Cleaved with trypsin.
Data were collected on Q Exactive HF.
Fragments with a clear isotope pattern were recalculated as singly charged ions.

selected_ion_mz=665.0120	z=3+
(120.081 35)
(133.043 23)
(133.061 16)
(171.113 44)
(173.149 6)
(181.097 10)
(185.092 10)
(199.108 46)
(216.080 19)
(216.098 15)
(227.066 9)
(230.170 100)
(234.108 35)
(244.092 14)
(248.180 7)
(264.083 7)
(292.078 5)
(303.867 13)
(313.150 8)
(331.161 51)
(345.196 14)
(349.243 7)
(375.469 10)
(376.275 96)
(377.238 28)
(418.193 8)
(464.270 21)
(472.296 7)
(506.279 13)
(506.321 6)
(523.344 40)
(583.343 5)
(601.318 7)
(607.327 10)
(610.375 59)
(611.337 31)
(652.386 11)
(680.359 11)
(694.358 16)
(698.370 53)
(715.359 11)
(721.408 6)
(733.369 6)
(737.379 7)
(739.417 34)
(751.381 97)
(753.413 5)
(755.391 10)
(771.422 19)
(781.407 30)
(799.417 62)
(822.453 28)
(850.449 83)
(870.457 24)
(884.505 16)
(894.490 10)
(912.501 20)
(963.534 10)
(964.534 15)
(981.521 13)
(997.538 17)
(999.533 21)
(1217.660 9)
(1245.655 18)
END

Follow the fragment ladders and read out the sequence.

Given a precursor m/z of 665.0120 and a charge of 3+, the neutral mass equals 1992.014 Da.

y series from the C-terminal end, starting value H2O + H+ (19.018):
y1 376.275: +357.257 = K(+229.16)
y2 523.344: +147.069 = F
y(n) 870.457: +347.113 = an unassigned stretch
Taking the last y ion from MH+ leaves 1122.56 = an unassigned stretch

Stepping through the b ions from the N-terminus, beginning from a proton (1.007):
b1 377.238: +376.231 = F with the terminal +229.16
b2 506.279: +129.041 = E
b3 607.327: +101.048 = T
b4 694.358: +87.031 = S
b5 751.381: +57.023 = G
b6 850.449: +99.068 = V
b7 963.534: +113.085 = L/I

From b 963.534, y 870.457 and the neutral mass: 160.04 = C(+57.02)

Together the steps give [TMT6plex]-FETSGVLC[Carbamidomethyl]<gap 347.113>FK[TMT6plex], with each open stretch written as its mass. Read L as L or I.

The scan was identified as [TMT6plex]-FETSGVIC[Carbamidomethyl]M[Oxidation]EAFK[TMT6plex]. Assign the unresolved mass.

M[Oxidation]EA accounts for the 347.113 gap (calc. 347.115).
Whole peptide: calculated 1992.010 Da, measured 1992.014.

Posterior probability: 98%
What each peak is: 230.17 = tag ion, 751.38 = b(5), 376.28 = y(1), 850.45 = b(6), 523.34 = y(2), 120.08 = immonium F, 822.45 = a(6), 377.24 = b(1), 870.46 = y(5), 133.04 = immonium C(cam), 694.36 = b(4), 506.28 = b(2), 607.33 = b(3), 963.53 = b(7), 349.24 = a(1), 733.37 = b(5)-H2O, 506.32 = y(2)-NH3